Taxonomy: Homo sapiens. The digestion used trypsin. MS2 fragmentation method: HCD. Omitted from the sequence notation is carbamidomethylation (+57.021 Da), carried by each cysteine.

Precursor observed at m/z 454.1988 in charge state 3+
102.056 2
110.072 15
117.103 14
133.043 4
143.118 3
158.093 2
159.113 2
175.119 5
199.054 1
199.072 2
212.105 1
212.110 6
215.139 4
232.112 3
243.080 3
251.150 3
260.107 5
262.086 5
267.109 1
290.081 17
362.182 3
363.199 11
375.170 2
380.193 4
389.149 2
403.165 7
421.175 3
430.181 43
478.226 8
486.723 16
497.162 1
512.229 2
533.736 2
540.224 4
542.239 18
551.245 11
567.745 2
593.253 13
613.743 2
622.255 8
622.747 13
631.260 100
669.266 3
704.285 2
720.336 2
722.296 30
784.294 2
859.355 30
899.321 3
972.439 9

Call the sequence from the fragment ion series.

The 3+ precursor at m/z 454.1988 corresponds to a neutral mass of 1359.575 Da.

y series (read from the C-terminus; start 19.018, water plus a proton):
y1 175.119: +156.101 = R
y3 363.199: +188.080 = a gap, perhaps G + M, or S + T
y4 478.226: +115.027 = tentatively D
y5 593.253: +115.027 = D
y6 722.296: +129.043 = E
y7 859.355: +137.059 = H
y8 972.439: +113.084 = L/I
MH+ exceeds the last y ion by 388.14, corresponding to a stretch of undetermined residues

b ladder from the N-terminus, baseline proton = 1.007:
b2 260.107: +259.100 = a gap, perhaps C(+57.02) + V, or M + Q
b3 389.149: +129.042 = E

Sequence with mass gaps: <gap 259.100>ELHED<gap 115.027><gap 188.080>R. L is written for L/I.

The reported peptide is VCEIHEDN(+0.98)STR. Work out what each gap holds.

VC(+57.02) weighs 259.099, for the gap of 259.100.
N(+0.98) weighs 115.027, for the gap of 115.027.
ST weighs 188.080, for the gap of 188.080.
Whole peptide: calculated 1359.572 Da, measured 1359.575.

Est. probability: 99%
Labelled peaks: 631.260 is y10++, 430.181 is y7++, 859.355 is y7, 722.296 is y6, 542.239 is y9-H2O++, 290.081 is internal CE, 486.723 is y8++, 110.072 is immonium H, 593.253 is y5, 622.747 is y10-NH3++, 551.245 is y9++, 363.199 is y3, 972.439 is y8, 478.226 is y4, 622.255 is y10-H2O++, 403.165 is internal CEI, 260.107 is b2, 175.119 is y1, 262.086 is internal CE-CO, 540.224 is internal CEIH, 133.043 is immonium C(cam), 380.193 is internal EIH, 421.175 is y7-H2O++, 232.112 is a2, 251.150 is internal IH, 362.182 is internal EIH-H2O, 102.056 is immonium E, 704.285 is y6-H2O, 389.149 is b3, 158.093 is y1-NH3, 497.162 is internal HEDN(+0.98), 267.109 is internal HE